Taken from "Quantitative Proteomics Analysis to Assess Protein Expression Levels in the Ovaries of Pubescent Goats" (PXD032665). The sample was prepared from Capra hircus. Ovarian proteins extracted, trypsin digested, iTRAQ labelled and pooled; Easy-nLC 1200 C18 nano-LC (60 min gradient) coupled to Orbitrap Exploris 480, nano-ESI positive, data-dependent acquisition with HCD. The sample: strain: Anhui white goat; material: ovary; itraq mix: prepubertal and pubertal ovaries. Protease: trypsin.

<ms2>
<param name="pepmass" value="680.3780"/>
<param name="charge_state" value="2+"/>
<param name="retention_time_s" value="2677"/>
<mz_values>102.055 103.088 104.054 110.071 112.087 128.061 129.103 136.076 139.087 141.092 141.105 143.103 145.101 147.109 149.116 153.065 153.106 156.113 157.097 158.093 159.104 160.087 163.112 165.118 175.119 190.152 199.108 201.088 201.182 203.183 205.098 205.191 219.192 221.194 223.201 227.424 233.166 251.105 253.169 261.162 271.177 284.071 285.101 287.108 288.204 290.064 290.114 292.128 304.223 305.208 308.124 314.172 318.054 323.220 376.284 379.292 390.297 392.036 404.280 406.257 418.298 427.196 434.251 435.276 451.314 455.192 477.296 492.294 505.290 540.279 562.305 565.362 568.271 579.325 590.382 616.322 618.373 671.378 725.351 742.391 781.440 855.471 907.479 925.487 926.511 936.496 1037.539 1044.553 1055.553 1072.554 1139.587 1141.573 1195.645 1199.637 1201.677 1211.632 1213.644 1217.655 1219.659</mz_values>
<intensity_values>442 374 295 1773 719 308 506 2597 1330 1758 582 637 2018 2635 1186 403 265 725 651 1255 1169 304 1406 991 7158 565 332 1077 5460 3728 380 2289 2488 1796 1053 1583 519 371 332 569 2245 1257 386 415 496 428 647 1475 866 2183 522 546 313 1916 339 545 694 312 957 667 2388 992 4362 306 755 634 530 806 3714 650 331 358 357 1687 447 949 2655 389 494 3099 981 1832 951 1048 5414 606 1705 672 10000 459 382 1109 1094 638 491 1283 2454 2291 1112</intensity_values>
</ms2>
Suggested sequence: [iTRAQ8plex]-EAIYSGFIR
Confidence: almost certain
Mods: an iTRAQ 8-plex tag on the N-terminus | Share of listed intensity explained: 37% | Backbone bonds with an ion: 8 of 8 | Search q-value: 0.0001 | Neutral mass: 1358.741 Da | Stretches of unproven order: none
Peak annotations: y1 (175.119); y2 (288.204); y3 (435.276); y4 (492.294); y5 (579.325); y6 (742.391); y7 (855.471); y8 (926.511); b1 (434.251); b2 (505.290); b3 (618.373); b4 (781.440); b6 (925.487); b7 (1072.554); y1-17 (158.093); y2-17 (271.177); y5-17 (562.305); y6-17 (725.351); b6-18 (907.479); a1 (406.257); a2 (477.296); a3 (590.382); precursor-18(2+) (671.378); int YSG-18 (290.114); int SGF (292.128); int YSG (308.124); int YSGF (455.192); E immonium (102.055); R-17 immonium (112.087); Y immonium (136.076)